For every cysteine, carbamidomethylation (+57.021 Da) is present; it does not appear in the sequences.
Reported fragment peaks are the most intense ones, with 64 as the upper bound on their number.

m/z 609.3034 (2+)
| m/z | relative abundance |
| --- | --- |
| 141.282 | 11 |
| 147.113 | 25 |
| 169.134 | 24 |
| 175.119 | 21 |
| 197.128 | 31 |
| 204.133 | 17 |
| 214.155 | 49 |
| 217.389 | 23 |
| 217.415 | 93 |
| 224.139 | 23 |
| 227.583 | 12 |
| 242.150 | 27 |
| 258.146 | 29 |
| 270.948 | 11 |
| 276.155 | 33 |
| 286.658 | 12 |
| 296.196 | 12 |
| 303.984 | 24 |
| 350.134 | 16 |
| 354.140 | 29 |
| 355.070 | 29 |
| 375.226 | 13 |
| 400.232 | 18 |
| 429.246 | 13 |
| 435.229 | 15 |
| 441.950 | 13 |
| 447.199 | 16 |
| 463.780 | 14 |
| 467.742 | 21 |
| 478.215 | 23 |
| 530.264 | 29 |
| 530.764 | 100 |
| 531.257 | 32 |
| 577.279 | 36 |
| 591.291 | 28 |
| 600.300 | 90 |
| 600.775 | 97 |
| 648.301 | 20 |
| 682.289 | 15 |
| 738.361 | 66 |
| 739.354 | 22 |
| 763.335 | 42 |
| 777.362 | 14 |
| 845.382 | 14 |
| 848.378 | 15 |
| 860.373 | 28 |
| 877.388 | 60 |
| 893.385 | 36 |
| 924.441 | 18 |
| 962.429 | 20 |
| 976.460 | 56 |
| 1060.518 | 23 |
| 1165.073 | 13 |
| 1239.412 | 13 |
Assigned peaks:
| m/z | ion |
|---|---|
| 147.113 | y1+ |
| 214.155 | a2+ |
| 224.139 | b2-H2O+ |
| 242.150 | b2+ |
| 258.146 | y2-H2O+ |
| 276.155 | y2+ |
| 478.215 | y4+ |
| 577.279 | y5+ |
| 600.300 | precursor-H2O++ |
| 877.388 | y8+ |
| 924.441 | b9-H2O+ |
| 976.460 | y9+ |
Sequence: QLVNGEVSDEK
Estimated probability: 99%
Alternative assignments: -
Theoretical neutral mass: 1216.5935 Da
Error: -1.1 ppm
Share of listed intensity explained: 30%
Organism: Bos taurus
Stretches of unproven order: Q1-L2, N4-E6, S8-D9

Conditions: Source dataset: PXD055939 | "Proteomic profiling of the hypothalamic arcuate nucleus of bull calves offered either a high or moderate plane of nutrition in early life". Sample species: Bos taurus. Sample conditions: material: hypothalamic arcuate nucleus. Protein digestion was performed with trypsin. MS instrument: Q Exactive HF | fragmentation: HCD.